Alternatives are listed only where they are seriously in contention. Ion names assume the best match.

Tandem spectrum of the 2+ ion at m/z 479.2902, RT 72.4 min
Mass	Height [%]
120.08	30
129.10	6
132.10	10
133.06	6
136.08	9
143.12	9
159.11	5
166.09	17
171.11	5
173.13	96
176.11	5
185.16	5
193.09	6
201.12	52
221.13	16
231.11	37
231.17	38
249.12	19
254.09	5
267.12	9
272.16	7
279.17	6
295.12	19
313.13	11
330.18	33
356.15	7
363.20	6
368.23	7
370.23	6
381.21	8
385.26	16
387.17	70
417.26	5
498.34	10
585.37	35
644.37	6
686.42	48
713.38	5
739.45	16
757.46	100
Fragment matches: 757.46 is y7 | 173.13 is a2 | 201.12 is b2 | 686.42 is y6 | 585.37 is y5 | 739.45 is y7-H2O | 385.26 is y3 | 132.10 is y1 | 498.34 is y4 | 368.23 is y3-NH3 | 272.16 is b3 | 370.23 is y7-H2O++
Proposed peptides:
* SLATSLPRL	0.99
Formula: C42H76N12O13
Error: +0.4 ppm
Bonds covered: 6 of 8
Protein: TELO2-interacting protein 1 homolog (TTI1, O43156)
Position in protein: 380-388

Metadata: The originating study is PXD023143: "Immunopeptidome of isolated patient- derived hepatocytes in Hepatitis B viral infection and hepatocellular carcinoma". Sampled organism(s): Homo sapiens. The sample: extract: HLA-I bound peptides (immunoprecipitation). No protease was used to prepare these peptides. Spectra were recorded on Orbitrap Fusion Lumos using HCD fragmentation.